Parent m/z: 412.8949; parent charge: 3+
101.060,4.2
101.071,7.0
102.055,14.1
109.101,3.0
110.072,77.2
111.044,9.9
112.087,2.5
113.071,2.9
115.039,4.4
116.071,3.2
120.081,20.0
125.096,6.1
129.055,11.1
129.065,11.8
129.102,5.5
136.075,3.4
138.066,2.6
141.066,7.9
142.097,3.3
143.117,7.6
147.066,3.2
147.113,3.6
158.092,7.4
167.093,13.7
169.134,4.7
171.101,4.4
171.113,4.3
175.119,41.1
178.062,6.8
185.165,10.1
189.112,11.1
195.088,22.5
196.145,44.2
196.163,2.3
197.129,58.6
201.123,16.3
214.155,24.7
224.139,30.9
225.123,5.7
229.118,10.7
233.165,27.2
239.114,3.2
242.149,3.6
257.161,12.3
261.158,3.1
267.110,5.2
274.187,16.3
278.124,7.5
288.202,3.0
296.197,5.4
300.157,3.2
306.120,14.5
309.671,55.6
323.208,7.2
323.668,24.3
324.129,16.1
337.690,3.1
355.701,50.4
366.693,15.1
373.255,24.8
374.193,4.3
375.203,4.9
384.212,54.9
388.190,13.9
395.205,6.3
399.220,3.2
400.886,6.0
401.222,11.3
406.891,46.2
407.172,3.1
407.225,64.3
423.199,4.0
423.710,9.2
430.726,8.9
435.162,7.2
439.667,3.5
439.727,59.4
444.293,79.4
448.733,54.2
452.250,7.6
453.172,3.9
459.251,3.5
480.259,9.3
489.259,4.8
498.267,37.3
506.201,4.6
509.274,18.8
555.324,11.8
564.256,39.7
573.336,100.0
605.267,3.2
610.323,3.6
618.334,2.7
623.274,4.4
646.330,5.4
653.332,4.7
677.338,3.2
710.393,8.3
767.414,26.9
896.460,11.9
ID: QLVEGHEAVVR, 99%
Modifications: none
Calculated monoisotopic mass: 1235.6622 Da
Precursor error: +0.5 ppm
Intensity explained: 69%
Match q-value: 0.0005
From protein: Ferritin-like domain protein (C7S16_2050, A0AAW9D2T5)
Position in protein: 131-141
Organism: Burkholderia thailandensis
Precursor neutral mass: 1235.663 Da
What each peak is: a1 101.07, immonium E 102.06, immonium H 110.07, immonium R-NH3 112.09, int. AV-CO 143.12, y1-NH3 158.09, int. GH-CO 167.09, int. AV 171.11, y1 175.12, int. GH 195.09, int. VE-CO 201.12, a2 214.16, b2-H2O 224.14, b2-NH3 225.12, int. VE 229.12, int. HE-CO 239.11, b2 242.15, y2-NH3 257.16, int. HE 267.11, y2 274.19, int. EAV 300.16, int. EGH-H2O 306.12, b3-H2O 323.21, b6-H2O++ 323.67, int. EGH 324.13, y6++ 355.70, y3 373.26, y7-H2O++ 375.20, y7++ 384.21, b7-H2O++ 388.19, prec-H2O+++ 406.89, prec-H2O+++ iso1 407.23, int. VEGH 423.20, b8-H2O++ 423.71, y8-H2O++ 439.73, y4 444.29, y8++ 448.73, b4-H2O 452.25, int. EGHE 453.17, y9-H2O++ 489.26, y9++ 498.27, b5-H2O 509.27, y5-H2O 555.32, y5 573.34, b6-H2O 646.33, y6 710.39, y7 767.41, y8 896.46

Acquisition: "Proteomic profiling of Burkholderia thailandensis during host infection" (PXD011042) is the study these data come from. The study's record names Homo sapiens and Burkholderia thailandensis. The sample: extract: total lysate (input); fraction: gel band 9. Cleaved with trypsin. For these measurements the instrument was Q Exactive.